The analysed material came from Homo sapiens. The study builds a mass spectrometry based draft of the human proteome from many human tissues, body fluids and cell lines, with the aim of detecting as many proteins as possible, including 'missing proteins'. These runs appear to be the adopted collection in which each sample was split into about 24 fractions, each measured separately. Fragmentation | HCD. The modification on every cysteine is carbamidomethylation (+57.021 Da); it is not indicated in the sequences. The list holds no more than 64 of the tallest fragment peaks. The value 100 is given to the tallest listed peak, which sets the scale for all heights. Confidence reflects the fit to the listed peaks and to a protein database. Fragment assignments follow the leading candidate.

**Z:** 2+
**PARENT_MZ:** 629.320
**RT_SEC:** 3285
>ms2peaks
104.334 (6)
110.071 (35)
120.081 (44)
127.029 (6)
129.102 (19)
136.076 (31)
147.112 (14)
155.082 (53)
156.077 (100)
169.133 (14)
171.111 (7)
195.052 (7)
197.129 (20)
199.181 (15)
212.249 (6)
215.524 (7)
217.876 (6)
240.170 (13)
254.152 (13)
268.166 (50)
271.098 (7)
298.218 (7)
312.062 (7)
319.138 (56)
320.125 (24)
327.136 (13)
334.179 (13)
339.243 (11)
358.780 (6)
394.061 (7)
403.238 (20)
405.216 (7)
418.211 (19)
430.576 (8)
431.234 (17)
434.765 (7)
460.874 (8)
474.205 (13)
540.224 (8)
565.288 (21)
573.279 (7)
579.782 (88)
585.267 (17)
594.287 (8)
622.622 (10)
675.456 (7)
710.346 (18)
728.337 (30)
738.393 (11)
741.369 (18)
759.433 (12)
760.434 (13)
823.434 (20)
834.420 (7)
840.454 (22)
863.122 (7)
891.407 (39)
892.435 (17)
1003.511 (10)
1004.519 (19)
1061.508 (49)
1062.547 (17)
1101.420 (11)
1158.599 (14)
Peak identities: Imm-H = 110.071; Imm-F = 120.081; Imm-Y = 136.076; int(PG) = 155.082; y1 = 156.077; a2 = 169.133; int(GL) = 171.111; b2 = 197.129; b3 = 254.152; int(PGL) = 268.166; y2 = 319.138; int(YY) = 327.136; int(GLY) = 334.179; y3 = 418.211; int(YYF) = 474.205; y4 = 565.288; y9^2 = 579.782; y5 = 728.337; y6 = 891.407; y8 = 1061.508
Proposed sequence: VPGLYYFVYH (0.99)
Modifications: none
Chemical formula: C65H84N12O14
Share of listed intensity explained: 58%
Cleavages seen: 9 of 9
Species: Homo sapiens
Observed mass: 1256.625 Da
Residues whose order the peaks leave open: none